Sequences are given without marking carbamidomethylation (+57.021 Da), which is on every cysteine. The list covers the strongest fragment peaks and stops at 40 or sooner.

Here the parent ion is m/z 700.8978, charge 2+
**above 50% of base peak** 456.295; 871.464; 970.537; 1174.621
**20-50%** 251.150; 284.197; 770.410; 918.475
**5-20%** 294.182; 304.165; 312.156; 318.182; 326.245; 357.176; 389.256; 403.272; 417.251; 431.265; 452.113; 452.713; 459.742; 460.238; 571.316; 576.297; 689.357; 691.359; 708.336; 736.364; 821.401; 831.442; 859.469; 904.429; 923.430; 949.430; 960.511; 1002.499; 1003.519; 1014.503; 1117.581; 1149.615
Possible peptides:
* ILGFVTAQDPALR: almost certain
Mods: none; Molecular formula: C64H105N17O18; Monoisotopic mass: 1399.7823 Da; Mass error: -0.9 ppm; Matched intensity: 57%; Cleavages seen: 7 of 12; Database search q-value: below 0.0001; Protein's organism: Myxococcus xanthus; Measured neutral mass: 1399.781 Da
Peaks accounted for: [(456.295, "y4+"), (571.316, "y5+"), (770.410, "y7+"), (871.464, "y8+"), (970.537, "y9+"), (1117.581, "y10+"), (1174.621, "y11+"), (284.197, "b3+"), (431.265, "b4+"), (403.272, "a4+"), (304.165, "int(GFV)"), (318.182, "int(LGF)"), (417.251, "int(LGFV)")]

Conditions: Derived from Myxococcus xanthus DK 1622. Conditions of this sample: strain: DK1622 background; material: cells. Digested with trypsin. Acquisition details: instrument Orbitrap Exploris 480, fragmentation HCD.